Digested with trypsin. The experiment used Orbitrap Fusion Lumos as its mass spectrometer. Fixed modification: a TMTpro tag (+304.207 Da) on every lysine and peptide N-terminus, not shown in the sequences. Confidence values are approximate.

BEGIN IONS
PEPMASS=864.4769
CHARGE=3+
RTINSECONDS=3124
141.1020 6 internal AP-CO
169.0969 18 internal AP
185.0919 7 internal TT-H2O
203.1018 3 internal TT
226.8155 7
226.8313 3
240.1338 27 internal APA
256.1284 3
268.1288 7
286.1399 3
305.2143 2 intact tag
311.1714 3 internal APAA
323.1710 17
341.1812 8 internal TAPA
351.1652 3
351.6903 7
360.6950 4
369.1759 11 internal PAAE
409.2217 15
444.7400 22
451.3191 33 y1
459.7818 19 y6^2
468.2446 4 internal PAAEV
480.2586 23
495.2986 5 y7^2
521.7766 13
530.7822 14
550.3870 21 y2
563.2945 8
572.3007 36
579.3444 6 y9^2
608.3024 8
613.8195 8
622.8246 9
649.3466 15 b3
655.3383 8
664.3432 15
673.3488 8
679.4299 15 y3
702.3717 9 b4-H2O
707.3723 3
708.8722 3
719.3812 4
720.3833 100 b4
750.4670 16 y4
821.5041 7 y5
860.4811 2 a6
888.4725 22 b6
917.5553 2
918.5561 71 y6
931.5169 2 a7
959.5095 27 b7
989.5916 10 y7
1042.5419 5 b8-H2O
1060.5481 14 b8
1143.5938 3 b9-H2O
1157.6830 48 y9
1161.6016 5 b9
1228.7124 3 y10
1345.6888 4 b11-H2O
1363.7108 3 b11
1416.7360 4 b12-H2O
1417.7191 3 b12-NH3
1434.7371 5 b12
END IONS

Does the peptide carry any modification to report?
Modifications to report: none.

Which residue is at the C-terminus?
Lysine (K)

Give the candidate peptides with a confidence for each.
NETAPAATTTTAPAAPAAEVK, probability 0.99

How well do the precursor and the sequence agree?
The error is -0.4 ppm relative to the theoretical m/z of 864.4773.

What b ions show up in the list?
b3, b4, b6, b7, b8, b9, b11 and b12.